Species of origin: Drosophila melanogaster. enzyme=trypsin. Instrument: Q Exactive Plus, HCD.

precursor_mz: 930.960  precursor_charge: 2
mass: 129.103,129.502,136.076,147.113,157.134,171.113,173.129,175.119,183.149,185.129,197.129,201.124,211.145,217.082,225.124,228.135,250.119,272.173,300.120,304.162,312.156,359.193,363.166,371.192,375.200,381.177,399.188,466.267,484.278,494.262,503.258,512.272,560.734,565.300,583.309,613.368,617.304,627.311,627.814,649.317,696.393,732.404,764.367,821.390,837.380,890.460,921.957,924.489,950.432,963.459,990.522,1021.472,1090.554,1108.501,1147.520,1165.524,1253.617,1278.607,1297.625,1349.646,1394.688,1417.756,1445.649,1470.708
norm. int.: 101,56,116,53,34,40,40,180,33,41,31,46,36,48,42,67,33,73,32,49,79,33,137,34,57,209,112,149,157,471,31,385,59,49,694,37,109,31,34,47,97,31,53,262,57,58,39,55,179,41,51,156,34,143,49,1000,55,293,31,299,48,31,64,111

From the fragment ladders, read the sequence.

Charge 2+ and m/z 930.960 put the neutral mass of the precursor at 1859.905 Da.

y-ion series, C-terminus onward, starting at 19.018 (water plus a proton):
y1 175.119: +156.101 = R
y2 304.162: +129.043 = E
y3 375.200: +71.038 = A
y4 503.258: +128.058 = Q
y5 617.304: +114.046 = N
y6 764.367: +147.063 = F
y7 821.390: +57.023 = G
y8 950.432: +129.042 = E
y9 1021.472: +71.040 = A
y10 1108.501: +87.029 = S
y11 1165.524: +57.023 = G
y12 1278.607: +113.083 = L/I
y13 1349.646: +71.039 = A
Step from the last y ion to MH+: 511.27 = residues left unassigned

With a proton (1.007) as the starting point, the b ladder from the N-terminus reads:
b 225.124: +224.117 = residues left unassigned
b 312.156: +87.032 = S
b 399.188: +87.032 = S
b 512.272: +113.084 = L/I
b 583.309: +71.037 = A
b 696.393: +113.084 = L/I

These steps get as far as <gap 224.117>SSLALGSAEGFNQAER, leaving the gaps open. L stands for leucine or isoleucine, which have the same mass.

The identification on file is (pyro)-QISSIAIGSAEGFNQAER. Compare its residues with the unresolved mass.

224.117 Da is (pyro)-QI, whose residues add up to 224.116.
Peptide mass: 1859.901 Da (calculated).

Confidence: 99%
Assignments: {"int. IA-CO": 157.134, "int. IG": 171.113, "int. IS-CO": 173.129, "y1+": 175.119, "int. IA": 185.129, "a2+": 197.129, "int. IS": 201.124, "b2+": 225.124, "y2+": 304.162, "b3+": 312.156, "int. SSIA": 359.193, "a4+": 371.192, "y3+": 375.200, "b4-H2O+": 381.177, "b4+": 399.188, "a5+": 484.278, "b5-H2O+": 494.262, "y4+": 503.258, "b5+": 512.272, "b6-H2O+": 565.300, "b6+": 583.309, "y5+": 617.304, "b7+": 696.393, "y6+": 764.367, "y7+": 821.390, "parent-H2O++": 921.957, "y8+": 950.432, "y9+": 1021.472, "y10+": 1108.501, "y11-H2O+": 1147.520, "y11+": 1165.524, "y12+": 1278.607, "y13+": 1349.646}